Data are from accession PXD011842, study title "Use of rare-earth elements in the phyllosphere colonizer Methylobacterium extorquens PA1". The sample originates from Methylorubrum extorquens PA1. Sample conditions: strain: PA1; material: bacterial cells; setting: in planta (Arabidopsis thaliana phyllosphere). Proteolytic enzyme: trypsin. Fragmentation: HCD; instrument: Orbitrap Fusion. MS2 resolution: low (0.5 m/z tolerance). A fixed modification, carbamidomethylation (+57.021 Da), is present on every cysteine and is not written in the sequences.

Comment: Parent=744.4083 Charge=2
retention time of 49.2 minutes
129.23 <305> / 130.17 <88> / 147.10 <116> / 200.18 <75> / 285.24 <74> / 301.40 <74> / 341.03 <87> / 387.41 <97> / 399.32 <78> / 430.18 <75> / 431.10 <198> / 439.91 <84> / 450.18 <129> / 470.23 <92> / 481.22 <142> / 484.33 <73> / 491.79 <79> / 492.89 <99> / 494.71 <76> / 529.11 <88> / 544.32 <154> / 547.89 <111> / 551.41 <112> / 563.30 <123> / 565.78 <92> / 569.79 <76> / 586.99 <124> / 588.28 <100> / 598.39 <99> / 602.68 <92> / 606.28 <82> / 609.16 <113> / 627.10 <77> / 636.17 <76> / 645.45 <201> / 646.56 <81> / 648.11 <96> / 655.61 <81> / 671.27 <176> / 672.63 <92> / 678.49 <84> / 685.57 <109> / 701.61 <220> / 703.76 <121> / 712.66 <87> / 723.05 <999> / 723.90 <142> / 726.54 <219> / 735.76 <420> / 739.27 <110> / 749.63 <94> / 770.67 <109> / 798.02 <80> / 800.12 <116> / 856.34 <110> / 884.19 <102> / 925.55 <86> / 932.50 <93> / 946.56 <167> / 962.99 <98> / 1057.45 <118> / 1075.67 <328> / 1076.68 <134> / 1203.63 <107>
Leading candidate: (+43.01)-AGIKESDVTLVNAK
Conf.: 0.80
Precursor neutral mass: 1486.802 Da
Interpreted peaks: 129.23 [y1-H2O]; 147.10 [y1]; 200.18 [y2-H2O]; 285.24 [b3]; 430.18 [y8(2+)]; 431.10 [y4]; 544.32 [y5]; 569.79 [b11-H2O(2+)]; 636.17 [b12(2+)]; 645.45 [y6]; 646.56 [y6+i]; 735.76 [p-H2O(2+)]; 946.56 [y9]; 1057.45 [b10]; 1075.67 [y10]; 1076.68 [y10+i]; 1203.63 [y11]